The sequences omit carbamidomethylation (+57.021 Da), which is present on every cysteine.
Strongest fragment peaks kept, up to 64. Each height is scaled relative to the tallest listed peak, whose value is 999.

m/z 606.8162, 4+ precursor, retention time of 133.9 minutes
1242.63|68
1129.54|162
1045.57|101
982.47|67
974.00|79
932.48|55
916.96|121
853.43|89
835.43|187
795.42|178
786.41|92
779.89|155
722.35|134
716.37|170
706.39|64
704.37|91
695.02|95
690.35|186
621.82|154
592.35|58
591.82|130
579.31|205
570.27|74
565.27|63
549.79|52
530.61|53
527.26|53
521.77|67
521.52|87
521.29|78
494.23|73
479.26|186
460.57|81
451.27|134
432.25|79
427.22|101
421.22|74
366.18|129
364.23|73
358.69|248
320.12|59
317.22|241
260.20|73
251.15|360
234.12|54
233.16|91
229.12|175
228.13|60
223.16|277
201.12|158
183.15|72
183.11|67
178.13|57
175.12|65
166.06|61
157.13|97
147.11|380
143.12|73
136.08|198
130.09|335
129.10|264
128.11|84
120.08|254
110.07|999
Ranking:
1. IDIHINEPLHLFEHHFDGIK, 50%
2. IDLHINEPLHLFEHHFDGIK, 50%
The sequence fits with Ile and with Leu.
Identified fragments (top candidate):
1242.63|68 "y10"
1129.54|162 "y9"
1045.57|101 "b9"
982.47|67 "y8"
974.00|79 "?"
932.48|55 "b8"
916.96|121 "y15^2"
853.43|89 "y7"
835.43|187 "b7"
795.42|178 "y13^2"
786.41|92 "b13^2"
779.89|155 "?"
722.35|134 "?"
716.37|170 "y6"
706.39|64 "b6"
704.37|91 "?"
695.02|95 "y17^3"
690.35|186 "y11^2"
621.82|154 "y10^2"
592.35|58 "?"
591.82|130 "b10^2"
579.31|205 "y5"
570.27|74 "?"
565.27|63 "y9^2"
549.79|52 "y18^4"
530.61|53 "y13^3"
527.26|53 "int. HLFE"
521.77|67 "y17^4 iso1"
521.52|87 "y17^4"
521.29|78 "?"
494.23|73 "int. HINE"
479.26|186 "b4"
460.57|81 "y11^3"
451.27|134 "a4"
432.25|79 "y4"
427.22|101 "y7^2"
421.22|74 "?"
366.18|129 "int. DIH"
364.23|73 "int. IHI"
358.69|248 "y6^2"
320.12|59 "int. FDG"
317.22|241 "y3"
260.20|73 "y2"
251.15|360 "int. IH"
234.12|54 "?"
233.16|91 "?"
229.12|175 "b2"
228.13|60 "int. IN"
223.16|277 "int. IH-CO"
201.12|158 "a2"
183.15|72 "?"
183.11|67 "?"
178.13|57 "?"
175.12|65 "?"
166.06|61 "?"
157.13|97 "?"
147.11|380 "y1"
143.12|73 "?"
136.08|198 "?"
130.09|335 "y1-NH3"
129.10|264 "y1-H2O"
128.11|84 "?"
120.08|254 "immonium F"
110.07|999 "immonium H"

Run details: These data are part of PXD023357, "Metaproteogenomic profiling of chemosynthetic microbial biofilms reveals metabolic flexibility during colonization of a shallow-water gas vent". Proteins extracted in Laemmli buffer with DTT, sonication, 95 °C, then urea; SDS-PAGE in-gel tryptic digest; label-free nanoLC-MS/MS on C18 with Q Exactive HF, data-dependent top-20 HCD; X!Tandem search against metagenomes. Sample details: organism: microbial mat metagenome (Epsilon- and Gammaproteobacteria); material: filamentous microbial biofilm; setting: shallow-water marine gas vent, about 3 m depth; extract: total protein, Laemmli buffer and urea, in-gel trypsin digest; method: label-free nanoLC-MS/MS, C18, Q Exactive HF, data-dependent acquisition. The proteins were cleaved with trypsin.